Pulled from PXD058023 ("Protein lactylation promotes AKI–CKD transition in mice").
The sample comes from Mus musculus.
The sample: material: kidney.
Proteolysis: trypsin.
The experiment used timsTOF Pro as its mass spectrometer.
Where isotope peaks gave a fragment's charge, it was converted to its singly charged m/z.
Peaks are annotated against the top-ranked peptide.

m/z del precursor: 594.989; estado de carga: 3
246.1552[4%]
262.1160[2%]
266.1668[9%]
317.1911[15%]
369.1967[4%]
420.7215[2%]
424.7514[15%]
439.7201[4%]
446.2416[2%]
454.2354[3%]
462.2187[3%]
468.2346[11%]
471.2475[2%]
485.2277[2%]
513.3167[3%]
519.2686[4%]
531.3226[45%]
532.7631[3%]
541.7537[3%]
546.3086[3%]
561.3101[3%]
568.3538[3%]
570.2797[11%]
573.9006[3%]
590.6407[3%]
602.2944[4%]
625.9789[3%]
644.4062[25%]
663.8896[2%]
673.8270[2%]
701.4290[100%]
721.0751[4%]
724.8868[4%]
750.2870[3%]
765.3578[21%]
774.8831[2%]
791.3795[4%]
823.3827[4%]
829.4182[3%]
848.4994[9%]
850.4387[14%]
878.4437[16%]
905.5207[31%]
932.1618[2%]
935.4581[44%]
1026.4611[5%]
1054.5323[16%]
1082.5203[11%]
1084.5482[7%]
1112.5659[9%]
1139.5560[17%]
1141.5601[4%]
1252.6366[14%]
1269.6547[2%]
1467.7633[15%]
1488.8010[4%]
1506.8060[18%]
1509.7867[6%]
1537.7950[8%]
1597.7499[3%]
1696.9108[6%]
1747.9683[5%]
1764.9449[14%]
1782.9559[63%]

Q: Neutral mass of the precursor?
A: 1781.945 Da, found by subtracting 1.00728 from the m/z and multiplying the difference by 3.

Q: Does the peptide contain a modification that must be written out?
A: Yes. To report: hydroxyisobutyrylation on K12.

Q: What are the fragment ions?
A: 246.1552 -> y(2) +AR, 317.1911 -> y(3) +A, 531.3226 -> y(4) +K[+86.0368], 266.1668 -> y(4)^2, 644.4062 -> y(5) +L, 701.4290 -> y(6) +G, 848.4994 -> y(7) +F, 424.7514 -> y(7)^2, 905.5207 -> y(8) +G, 1506.8060 -> y(13), 602.2944 -> b(5), 765.3578 -> b(6) +Y, 878.4437 -> b(7) +L, 439.7201 -> b(7)^2, 935.4581 -> b(8) +G, 468.2346 -> b(8)^2, 1082.5203 -> b(9) +F, 1139.5560 -> b(10) +G, 570.2797 -> b(10)^2, 1252.6366 -> b(11) +L, 1537.7950 -> b(13) +K[+86.0368]A, 513.3167 -> y(4)-H2O, 1488.8010 -> y(13)-H2O, 532.7631 -> b(9)-H2O^2, 724.8868 -> b(12)-H2O^2, 1054.5323 -> a(9), 1782.9559 -> p, 262.1160 -> internal-GFG

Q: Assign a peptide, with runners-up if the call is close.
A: LYTHSYLGFGLK[+86.0368]AAR (90%)